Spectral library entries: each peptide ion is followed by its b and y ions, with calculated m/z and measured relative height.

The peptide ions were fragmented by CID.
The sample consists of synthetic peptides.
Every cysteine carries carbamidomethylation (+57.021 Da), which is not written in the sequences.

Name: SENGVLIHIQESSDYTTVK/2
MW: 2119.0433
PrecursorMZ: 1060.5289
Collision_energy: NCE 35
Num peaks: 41
331.1248 2 b3
347.2289 2 y3
388.1463 3 b4
448.2766 5 y4
487.2147 1 b5
546.2958 1 b10++
600.2988 5 b6
610.8171 2 b11++
611.3399 16 y5
654.3331 1 b12++
697.8492 2 b13++
704.3412 6 y12++
713.3828 4 b7
726.3668 4 y6
755.3626 3 b14++
813.3989 6 y7
817.4252 12 y14++
836.8943 1 b15++
850.4418 19 b8
866.9594 4 y15++
900.4309 16 y8
952.4916 30 y17++
963.5258 35 b9
987.4762 3 b18++
1017.0129 5 y18++
1029.4735 25 y9
1091.5844 14 b10
1157.5321 24 y10
1220.6270 11 b11
1270.6161 35 y11
1307.6591 3 b12
1394.6910 3 b13
1407.6750 100 y12
1509.7180 17 b14
1520.7592 21 y13
1633.8431 14 y14
1672.7812 3 b15
1732.9116 2 y15
1773.8290 5 b16
1874.8767 2 b17
1973.9451 1 b18

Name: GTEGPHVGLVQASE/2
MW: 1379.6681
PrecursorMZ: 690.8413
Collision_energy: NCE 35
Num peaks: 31
235.0925 9 y2
288.1190 5 b3
306.1296 7 y3
339.6639 2 b7++
345.1405 2 b4
368.1747 2 b8++
434.1881 13 y4
442.1932 2 b5
470.2484 2 y9++
474.2509 4 b10++
533.2566 10 y5
538.2802 14 b11++
547.2855 14 y11++
573.7988 24 b12++
579.2521 5 b6
611.8068 10 y12++
617.3148 37 b13++
646.3406 18 y6
662.3306 100 y13++
678.3206 21 b7
703.3621 5 y7
735.3420 6 b8
802.4305 10 y8
848.4261 16 b9
939.4894 3 y9
947.4945 48 b10
1036.5422 6 y10
1075.5531 36 b11
1093.5636 12 y11
1146.5902 37 b12
1233.6222 7 b13

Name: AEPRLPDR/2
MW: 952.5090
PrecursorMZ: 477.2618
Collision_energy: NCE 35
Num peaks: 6
175.1190 11 y1
377.2219 100 y6++
387.1987 2 y3
454.2408 1 b4
500.2827 2 y4
779.4046 17 b7

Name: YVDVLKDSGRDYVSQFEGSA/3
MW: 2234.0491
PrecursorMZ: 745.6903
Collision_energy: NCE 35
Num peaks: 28
234.1084 2 y3
263.1390 6 b2
363.1510 4 y4
477.2344 3 b4
510.2195 7 y5
567.3011 3 b10++
590.3184 3 b5
624.8146 5 b11++
638.2780 3 y6
701.8153 17 y13++
706.3463 13 b12++
718.4134 5 b6
725.3101 18 y7
755.8804 24 b13++
799.3965 9 b14++
823.3763 4 y15++
824.3785 3 y8
833.4404 5 b7
863.4258 47 b15++
879.9183 4 y16++
920.4724 4 b8
929.4525 6 y17++
936.9600 50 b16++
987.4418 50 y9
1001.4813 100 b17++
1029.9919 52 b18++
1073.5081 21 b19++
1248.6219 2 b11

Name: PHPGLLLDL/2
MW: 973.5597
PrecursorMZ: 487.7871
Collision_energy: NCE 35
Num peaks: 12
235.1190 13 b2
247.1288 27 y2
360.2129 11 y3
364.7263 7 b7++
389.1932 1 b4
422.2398 100 b8++
473.2970 7 y4
502.2773 13 b5
615.3613 34 b6
728.4454 46 b7
740.4553 12 y7
843.4723 17 b8

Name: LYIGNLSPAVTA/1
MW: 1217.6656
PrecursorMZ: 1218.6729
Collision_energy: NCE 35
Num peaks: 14
458.2609 12 y5
545.2930 12 y6
561.3031 7 b5
658.3770 5 y7
674.3872 5 b6
761.4192 19 b7
772.4199 1 y8
829.4414 6 y9
858.4720 3 b8
929.5091 13 b9
942.5255 11 y10
1028.5775 100 b10
1105.5887 4 y11
1129.6252 62 b11